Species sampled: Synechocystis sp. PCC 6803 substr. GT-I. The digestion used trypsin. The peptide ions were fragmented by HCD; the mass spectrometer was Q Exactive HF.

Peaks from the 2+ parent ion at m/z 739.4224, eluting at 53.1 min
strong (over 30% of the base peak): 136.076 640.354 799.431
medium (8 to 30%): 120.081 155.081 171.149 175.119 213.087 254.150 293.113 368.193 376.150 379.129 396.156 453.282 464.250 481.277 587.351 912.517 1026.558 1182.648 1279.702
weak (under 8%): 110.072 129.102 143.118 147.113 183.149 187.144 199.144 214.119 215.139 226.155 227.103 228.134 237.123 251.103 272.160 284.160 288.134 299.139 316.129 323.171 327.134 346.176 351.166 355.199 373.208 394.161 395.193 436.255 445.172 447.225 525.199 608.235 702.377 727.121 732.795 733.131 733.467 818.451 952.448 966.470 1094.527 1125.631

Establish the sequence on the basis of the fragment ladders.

Converting the precursor at m/z 739.4224 (2+) to neutral mass gives 1476.830 Da.

For the y series, read from the C-terminus and start from water plus a proton (19.018):
y1 175.119: +156.101 = R
y? 587.351: +412.232 = a gap, not read here
y? 702.377: +115.026 = D
y? 799.431: +97.054 = P
y? 912.517: +113.086 = L/I
y? 1026.558: +114.041 = N
y? 1125.631: +99.073 = V
y? 1182.648: +57.017 = G
y? 1279.702: +97.054 = P
Final y -> MH+: 198.14 = a mass that would fit V + V

That gives [gap 198.14]PGVNLPD[gap 412.232]R; these steps do not settle the rest. Mass does not tell L from I, so L stands for either.

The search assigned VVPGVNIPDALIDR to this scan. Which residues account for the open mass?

198.14 Da is VV, whose residues add up to 198.137.
412.232 Da is ALID, whose residues add up to 412.232.
Peptide mass: 1476.830 Da (calculated).

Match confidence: 99%
Identified fragments: 175.119 is y1, 587.351 is y5, 702.377 is y6, 799.431 is y7, 912.517 is y8, 1026.558 is y9, 1125.631 is y10, 1182.648 is y11, 1279.702 is y12, 640.354 is y12(2+), 199.144 is b2, 171.149 is a2, 254.150 is internal VPG, 368.193 is internal PGVN, 481.277 is internal PGVNI